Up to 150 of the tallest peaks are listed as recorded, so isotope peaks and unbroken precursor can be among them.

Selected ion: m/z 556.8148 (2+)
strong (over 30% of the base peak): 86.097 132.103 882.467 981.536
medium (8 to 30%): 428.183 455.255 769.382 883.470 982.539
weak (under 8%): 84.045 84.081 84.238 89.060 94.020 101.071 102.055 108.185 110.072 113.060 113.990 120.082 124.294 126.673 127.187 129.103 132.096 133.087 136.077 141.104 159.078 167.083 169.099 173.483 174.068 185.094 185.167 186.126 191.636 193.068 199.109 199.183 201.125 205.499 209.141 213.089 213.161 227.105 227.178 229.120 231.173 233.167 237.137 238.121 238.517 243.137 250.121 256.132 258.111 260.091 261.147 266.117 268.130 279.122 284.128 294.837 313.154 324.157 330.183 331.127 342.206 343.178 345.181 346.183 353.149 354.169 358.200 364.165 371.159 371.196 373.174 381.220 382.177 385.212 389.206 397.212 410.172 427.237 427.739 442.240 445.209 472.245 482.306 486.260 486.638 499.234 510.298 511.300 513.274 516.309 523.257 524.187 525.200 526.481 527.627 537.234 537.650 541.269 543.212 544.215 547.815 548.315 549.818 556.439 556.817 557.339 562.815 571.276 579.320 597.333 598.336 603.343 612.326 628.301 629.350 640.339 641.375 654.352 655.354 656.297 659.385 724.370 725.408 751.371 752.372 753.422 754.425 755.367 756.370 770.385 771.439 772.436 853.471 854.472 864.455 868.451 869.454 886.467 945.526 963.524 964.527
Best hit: LLDPASGDLVI (high, 99%)
Elemental formula: C50H85N11O17
Calculated mass: 1111.6125 Da
Share of listed intensity explained: 78%
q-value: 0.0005
Protein: Kinesin-like protein KIF22 (KIF22, Q14807)
Location: 187-197
Protein's organism: Homo sapiens
Residues the ladder does not order: P4-A5
Fragment ions: [(132.103, "y1"), (231.173, "y2"), (516.309, "y5"), (603.343, "y6"), (771.439, "y8"), (886.467, "y9"), (227.178, "b2"), (342.206, "b3"), (510.298, "b5"), (597.333, "b6"), (654.352, "b7"), (769.382, "b8"), (882.467, "b9"), (981.536, "b10"), (213.161, "y2-H2O"), (753.422, "y8-H2O"), (868.451, "y9-H2O"), (579.320, "b6-H2O"), (751.371, "b8-H2O"), (864.455, "b9-H2O"), (963.524, "b10-H2O"), (199.183, "a2"), (482.306, "a5"), (854.472, "a9"), (547.815, "prec-H2O++"), (556.817, "prec++"), (141.104, "int(PA-CO)"), (159.078, "int(AS)"), (169.099, "int(PA)"), (185.094, "int(DP-CO)"), (201.125, "int(LD-CO)"), (213.089, "int(DP)"), (229.120, "int(LD)"), (238.121, "int(PAS-H2O)"), (256.132, "int(PAS)"), (260.091, "int(SGD)"), (284.128, "int(DPA)"), (313.154, "int(PASG)"), (331.127, "int(ASGD)"), (371.159, "int(DPAS)"), (373.174, "int(SGDL)"), (385.212, "int(GDLV)"), (397.212, "int(LDPA)"), (428.183, "int(PASGD)"), (541.269, "int(PASGDL)"), (86.097, "imm L/I"), (511.300, "b5 isotope"), (598.336, "b6 isotope"), (655.354, "b7 isotope"), (752.372, "b8-H2O isotope"), (754.425, "y8-H2O isotope"), (770.385, "b8 isotope"), (869.454, "y9-H2O isotope"), (883.470, "b9 isotope"), (964.527, "b10-H2O isotope"), (982.539, "b10 isotope")]
Likely co-fragmented peptide: HVFDLIQEL/2 at m/z 557.30, with b2 237.137, y2 261.147, y3 389.206, b4 499.234, b5 612.326, b6 725.408, b7 853.471

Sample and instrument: Species: Homo sapiens. The sample: run type: fraction series; strain: SK-N-MC expressing HLA-A*02:01; material: cells; health: Ewing sarcoma; treatment: untreated; extract: HLA class I peptides (bb7.2 immunoprecipitation); fraction: 9. The peptides were not produced by a protease digestion step. Instrument of acquisition: Orbitrap Fusion.